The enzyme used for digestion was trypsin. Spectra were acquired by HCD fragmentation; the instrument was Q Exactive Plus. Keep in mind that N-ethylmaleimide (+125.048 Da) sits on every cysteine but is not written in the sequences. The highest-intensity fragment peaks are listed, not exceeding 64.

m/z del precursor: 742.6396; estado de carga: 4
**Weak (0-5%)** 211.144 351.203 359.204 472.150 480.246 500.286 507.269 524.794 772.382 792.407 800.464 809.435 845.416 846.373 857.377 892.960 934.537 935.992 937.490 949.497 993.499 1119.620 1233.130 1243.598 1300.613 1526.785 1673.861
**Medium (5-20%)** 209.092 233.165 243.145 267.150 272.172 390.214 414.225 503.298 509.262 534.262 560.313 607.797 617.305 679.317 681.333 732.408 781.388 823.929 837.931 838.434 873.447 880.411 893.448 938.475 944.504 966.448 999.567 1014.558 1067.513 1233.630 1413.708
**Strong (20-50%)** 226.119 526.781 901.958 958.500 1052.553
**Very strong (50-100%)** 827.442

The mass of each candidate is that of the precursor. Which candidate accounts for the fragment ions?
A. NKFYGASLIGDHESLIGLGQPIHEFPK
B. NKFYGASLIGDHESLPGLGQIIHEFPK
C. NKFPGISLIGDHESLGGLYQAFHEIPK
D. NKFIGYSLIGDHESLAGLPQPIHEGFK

D, which is NKFIGYSLIGDHESLAGLPQPIHEGFK.

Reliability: 0.99
Ion assignments: 211.144 (internal LP) | 226.119 (b2-NH3) | 243.145 (b2) | 351.203 (y3) | 390.214 (b3) | 414.225 (y7(2+)) | 480.246 (y4) | 503.298 (b4) | 526.781 (y9(2+)) | 617.305 (y5) | 681.333 (internal PIHEGF) | 772.382 (b14-H2O(2+)) | 781.388 (b14(2+)) | 792.407 (b7-H2O) | 809.435 (y7-H2O) | 827.442 (y7) | 837.931 (b15(2+)) | 838.434 (b15(2+)+i) | 873.447 (b16(2+)) | 892.960 (b17-H2O(2+)) | 893.448 (b17-NH3(2+)) | 901.958 (b17(2+)) | 937.490 (y8-H2O) | 938.475 (y8-NH3) | 949.497 (b18-H2O(2+)) | 958.500 (b18(2+)) | 1052.553 (y9) | 1233.130 (y23(2+)) | 1233.630 (y23(2+)+i)